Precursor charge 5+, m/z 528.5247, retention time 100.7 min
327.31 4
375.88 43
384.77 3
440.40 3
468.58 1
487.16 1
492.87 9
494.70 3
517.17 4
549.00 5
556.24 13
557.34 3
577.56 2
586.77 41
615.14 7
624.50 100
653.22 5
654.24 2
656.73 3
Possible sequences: {"[TMT6plex]-K[TMT6plex]ADVIPVHYYLIPPPTK[TMT6plex]": "80%"}
Observed mass: 2637.587 Da
Peak labels: 384.77 (y5²⁺) | 556.24 (y3-H2O) | 586.77 (b11³⁺) | 624.50 (b12³⁺)

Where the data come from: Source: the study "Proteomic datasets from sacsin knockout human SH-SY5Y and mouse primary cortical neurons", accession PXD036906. Species of origin: Mus musculus. Digest: trypsin. Fragmentation was done with CID. MS2 resolution: low (0.5 m/z tolerance).